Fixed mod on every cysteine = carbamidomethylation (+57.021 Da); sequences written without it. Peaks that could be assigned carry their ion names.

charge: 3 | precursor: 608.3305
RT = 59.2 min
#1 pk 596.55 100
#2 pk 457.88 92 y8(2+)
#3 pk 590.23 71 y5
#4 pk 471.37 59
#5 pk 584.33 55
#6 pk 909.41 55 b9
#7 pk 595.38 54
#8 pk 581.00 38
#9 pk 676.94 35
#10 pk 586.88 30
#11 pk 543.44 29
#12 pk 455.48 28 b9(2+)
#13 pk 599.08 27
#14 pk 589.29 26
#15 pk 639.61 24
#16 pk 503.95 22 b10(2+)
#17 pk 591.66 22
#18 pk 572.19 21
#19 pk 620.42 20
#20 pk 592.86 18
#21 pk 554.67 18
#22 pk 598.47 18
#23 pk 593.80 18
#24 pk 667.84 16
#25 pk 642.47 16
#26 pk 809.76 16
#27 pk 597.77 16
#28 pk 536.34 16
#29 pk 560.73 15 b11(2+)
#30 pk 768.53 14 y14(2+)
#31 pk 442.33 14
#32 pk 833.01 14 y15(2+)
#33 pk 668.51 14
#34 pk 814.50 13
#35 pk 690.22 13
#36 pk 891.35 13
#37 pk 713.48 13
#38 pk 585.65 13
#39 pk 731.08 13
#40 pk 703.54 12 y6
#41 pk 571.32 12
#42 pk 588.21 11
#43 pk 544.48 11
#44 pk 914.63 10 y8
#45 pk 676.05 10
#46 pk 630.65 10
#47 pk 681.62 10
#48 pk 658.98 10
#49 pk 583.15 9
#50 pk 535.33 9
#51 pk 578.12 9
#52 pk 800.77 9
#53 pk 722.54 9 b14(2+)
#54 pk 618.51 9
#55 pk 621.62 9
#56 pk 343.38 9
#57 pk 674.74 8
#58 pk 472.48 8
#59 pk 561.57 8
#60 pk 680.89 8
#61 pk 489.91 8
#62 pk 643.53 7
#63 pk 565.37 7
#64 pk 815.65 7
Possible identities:
#1 SAEPHVNSSPNLIPVQK[Label:13C(6)] [99%]
Molecular formula: C73[13C]6H129N23O26
Precursor mass error: +0.9 ppm
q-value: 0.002
Taxon: Saccharomyces cerevisiae

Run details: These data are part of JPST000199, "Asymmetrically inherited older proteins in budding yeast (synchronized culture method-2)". The specimen is from Saccharomyces cerevisiae. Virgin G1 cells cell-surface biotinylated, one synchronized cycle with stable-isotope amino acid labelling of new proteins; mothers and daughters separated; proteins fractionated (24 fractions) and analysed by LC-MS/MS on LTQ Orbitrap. Sample conditions: run type: fraction series; material: mother cells; time: one synchronized cell cycle from virgin G1 cells; fraction: 15. The peptides result from digestion with trypsin. Data acquired on LTQ Orbitrap. Fragment tolerance: 0.5 m/z.